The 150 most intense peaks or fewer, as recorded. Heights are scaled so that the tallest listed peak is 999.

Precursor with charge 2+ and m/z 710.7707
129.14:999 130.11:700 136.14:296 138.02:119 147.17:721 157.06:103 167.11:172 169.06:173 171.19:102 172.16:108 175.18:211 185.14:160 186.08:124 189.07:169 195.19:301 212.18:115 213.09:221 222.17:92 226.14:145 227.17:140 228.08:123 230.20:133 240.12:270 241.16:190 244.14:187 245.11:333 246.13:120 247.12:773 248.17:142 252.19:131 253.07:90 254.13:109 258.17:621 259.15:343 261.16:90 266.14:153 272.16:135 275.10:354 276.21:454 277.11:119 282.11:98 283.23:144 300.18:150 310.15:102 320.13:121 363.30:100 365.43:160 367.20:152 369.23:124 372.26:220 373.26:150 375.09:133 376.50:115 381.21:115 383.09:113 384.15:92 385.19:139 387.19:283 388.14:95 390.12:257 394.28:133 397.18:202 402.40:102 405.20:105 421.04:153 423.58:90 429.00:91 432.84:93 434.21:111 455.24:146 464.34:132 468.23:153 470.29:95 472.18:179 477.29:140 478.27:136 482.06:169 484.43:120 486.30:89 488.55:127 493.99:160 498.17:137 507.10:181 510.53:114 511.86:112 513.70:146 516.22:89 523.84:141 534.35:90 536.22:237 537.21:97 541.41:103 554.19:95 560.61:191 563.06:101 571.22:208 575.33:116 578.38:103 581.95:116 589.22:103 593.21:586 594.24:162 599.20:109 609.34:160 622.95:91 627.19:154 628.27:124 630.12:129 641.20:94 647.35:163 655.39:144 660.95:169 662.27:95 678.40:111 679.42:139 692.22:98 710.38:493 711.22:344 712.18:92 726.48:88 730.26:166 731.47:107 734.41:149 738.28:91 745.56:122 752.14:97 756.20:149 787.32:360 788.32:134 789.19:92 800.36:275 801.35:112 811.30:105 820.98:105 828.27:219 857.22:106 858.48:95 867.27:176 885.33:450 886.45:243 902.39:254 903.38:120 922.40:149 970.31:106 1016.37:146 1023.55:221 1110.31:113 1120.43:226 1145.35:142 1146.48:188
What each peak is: 147.17 = y1, 276.21 = y2, 405.20 = y3, 536.22 = y4, 593.21 = y5, 730.26 = y6, 787.32 = y7, 902.39 = y8, 1146.48 = y10, 275.10 = b2, 390.12 = b3, 828.27 = b7, 885.33 = b8, 1016.37 = b9, 1145.35 = b10, 129.14 = y1-H2O, 387.19 = y3-H2O, 811.30 = b7-NH3, 867.27 = b8-H2O, 247.12 = a2, 258.17 = b2-NH3 or y2-H2O, 136.14 = Y immonium, 537.21 = y4+i, 594.24 = y5+i, 788.32 = y7+i, 886.45 = b8+i, 903.38 = y8+i
Likeliest peptide: [Ammonia-loss]-QYDEDGHGMEEK (99%)
Molecular formula: C58H81N15O25S | Calculated mass: 1419.5249 Da | Error: +1.4 ppm | Explained intensity: 32% | Source protein: Kinesin light chain 4 (Klc4, Q9DBS5) | Species: Mus musculus | Observed mass: 1419.527 Da

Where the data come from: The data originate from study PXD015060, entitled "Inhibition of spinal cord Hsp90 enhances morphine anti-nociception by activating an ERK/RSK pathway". The sample comes from Mus musculus. Sample details: material: spinal cord lysate; extract: SDS-PAGE gel slice, in-gel trypsin digest. Acquired on Orbitrap Fusion Lumos. Fragment tolerance: 0.5 m/z.